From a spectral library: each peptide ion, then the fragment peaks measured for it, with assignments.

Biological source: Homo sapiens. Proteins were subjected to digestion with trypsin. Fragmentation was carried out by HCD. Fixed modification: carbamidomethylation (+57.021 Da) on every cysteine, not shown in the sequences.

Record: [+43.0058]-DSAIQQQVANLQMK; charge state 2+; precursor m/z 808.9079
110.072 5
115.087 5
120.081 22
129.103 42 y1-H2O
136.076 12
147.113 20 y1
155.082 13
157.098 5
175.119 28
199.181 24
201.123 6
227.176 4
228.061 31 b2-H2O
239.114 7
240.098 5
240.136 4
242.150 15 IQ internal
246.072 20 b2
246.156 17
257.124 12 QQ internal
271.104 17
271.175 4
274.105 5
278.154 13 y2
287.143 5
288.203 100
299.099 68 b3-H2O
299.170 4 QVA internal
302.150 13
317.110 88 b3
368.158 7
388.202 6 y3-H2O
389.187 7 y3-NH3
406.211 17 y3
430.195 35 b4
439.230 4
454.974 5
467.230 4
519.299 7 y4
633.339 19 y5
678.929 6
695.288 6
704.378 37 y6
759.398 11
796.365 5 b7-H2O
803.444 23 y7
857.455 25
902.535 5
914.483 12 y8-NH3
931.503 21 y8
1027.588 5
1042.535 18 y9-NH3
1053.501 4
1059.573 22 y9
1088.431 5
1169.593 5
1170.606 24 y10-NH3
1171.595 12
1187.623 23 y10
1215.668 13
1293.572 4
1328.658 39
1389.547 11
1390.581 7
How sure: confident

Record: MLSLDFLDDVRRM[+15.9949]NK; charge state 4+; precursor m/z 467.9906
104.053 41 imm(M)
110.072 7
120.081 100 imm(F)
129.103 19 y1-H2O
130.065 6
130.087 8 y1-NH3
136.076 25
143.118 6
147.113 25 y1
172.115 30
173.129 97 LS-CO internal
183.114 7 LS-H2O internal
185.165 6
187.108 6
199.181 32
200.165 17
201.124 25 LS internal
217.137 84 a2
221.129 17
222.147 20
235.119 5
245.133 15 b2
249.125 18
249.161 6
260.198 6
263.101 6 DF internal
311.181 5
316.153 10 SLD internal
326.210 5
329.519 5
336.118 6
374.237 27
378.236 7 y6-CH4SO^2
400.265 6
410.234 18 y6^2
429.220 8
461.213 9
464.643 5
484.752 8
488.481 5
493.263 23 y8-CH4SO^2
513.350 10
517.279 7
525.260 48 y8^2
549.807 17 y9-CH4SO^2
555.335 8
581.805 28 y9^2
614.822 5
617.869 7
623.337 34 y10-CH4SO^2
648.802 6
649.304 8
655.341 23 y10^2
672.340 10
675.375 6
680.852 49 y11-CH4SO^2
705.343 7
712.851 71 y11^2
737.392 6 y12-CH4SO^2
747.455 31
769.394 8 y12^2
780.906 9 y13-CH4SO^2
812.905 18 y13^2
817.889 6
How sure: confident

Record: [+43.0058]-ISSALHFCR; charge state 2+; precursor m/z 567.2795
101.071 8
102.055 6
104.053 6
110.072 40 imm(H)
115.087 5
116.071 5
120.081 50 imm(F)
129.102 100 a1
130.087 10
136.076 39
143.118 15
147.113 15
157.097 38 b1
157.133 6
158.093 5 y1-NH3
171.113 5
173.128 9
175.119 32 y1
183.114 7
183.149 5
185.165 5
193.097 14
195.088 5
201.122 8
226.118 10 b2-H2O
228.097 8
228.135 8
229.155 20
244.129 7 b2
251.150 5 LH internal
270.145 5
289.155 5
295.140 11
310.142 21 y4^2
313.151 14 b3-H2O
335.147 11 y2
366.682 7 y5^2
384.187 12 b4-H2O
402.201 7 b4
445.719 8 y7^2
451.230 5
482.218 30 y3
489.234 19 y8^2
536.250 6
598.297 6
602.249 5 y4-NH3
613.284 5
619.276 48 y4
631.354 5
633.375 5
649.332 5
661.375 5
678.301 6
682.658 7
682.991 9
712.353 5
732.361 27 y5
777.388 6
803.395 18 y6
890.422 25 y7
960.439 5 y8-NH3
961.474 5
976.488 5
977.461 46 y8
How sure: confident

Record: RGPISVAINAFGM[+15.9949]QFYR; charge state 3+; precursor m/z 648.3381
101.072 14 imm(Q)
102.056 10
110.072 13
120.081 100 imm(F)
129.102 20
130.087 15
136.076 100 imm(Y)
147.113 21
158.093 11 y1-NH3
159.092 12
175.120 23 y1
182.082 10
183.150 16 PI-CO internal
185.166 12
186.088 10 NA internal
189.087 11
191.082 25
193.097 10
199.181 14
211.145 9 PI internal
213.160 8
215.140 16
217.082 22
226.119 16
227.176 8
228.135 17 IN internal
239.116 26
243.134 16 y3^2
261.127 10
283.142 8
296.682 9 b6-H2O^2
316.129 8
322.155 21
330.166 9
338.182 12 y2
341.206 10 b7^2
350.150 14
374.206 9
485.266 13
490.289 9 b10^2
493.289 16 b5-H2O
511.301 19 b5
582.374 16 a6
583.246 16
601.373 10
610.368 42 b6
613.310 13 y4
636.275 11
653.411 25 a7
654.285 20
661.332 8
681.406 97 b7
696.348 9 y5-CH4SO
753.368 61 y6-CH4SO
766.496 20 a8
794.492 24 b8
817.367 25 y6
900.439 36 y7-CH4SO
908.535 19 b9
951.573 16 a10
964.433 14 y7
971.478 17 y8-CH4SO
979.576 11 b10
1085.521 19 y9-CH4SO
How sure: confident

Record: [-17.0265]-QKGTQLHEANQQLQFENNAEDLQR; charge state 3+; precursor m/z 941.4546
225.124 6
234.572 10
240.133 8 b2
242.148 8 QL internal
406.883 5
416.261 52 y3
491.231 7
531.289 24 y4
554.280 8
556.279 6
601.293 6
609.795 30 b11^2
618.310 12
618.811 21
639.346 7 b6
656.806 9
660.332 13 y5
665.316 22 b12-NH3^2
673.316 6 y11-H2O^2
673.827 27 b12^2
721.858 6 b13-NH3^2
731.366 24 y6
732.381 7
776.410 12 b7
777.403 9
815.452 8
845.411 31 y7
855.450 21
860.436 7
864.449 37
903.979 6
905.447 21 b8
912.486 27
912.984 34
921.479 7
924.979 11
933.496 71
933.990 100
943.476 9
959.455 56 y8
961.446 7
976.482 10 b9
1071.470 9 y9-NH3
1072.516 8 b10-H2O
1073.488 6 b10-NH3
1074.513 8
1088.500 53 y9
1090.521 23 b10
1100.476 6
1107.536 7
1169.697 7
1218.570 24
1220.565 6
1225.632 8
1235.564 82 y10
1329.610 8 b12-NH3
1345.613 9 y11-H2O
1346.619 60
1348.639 6
1363.620 31 y11
1365.607 6
1459.703 9
1476.708 23 y12
1709.850 11
How sure: confident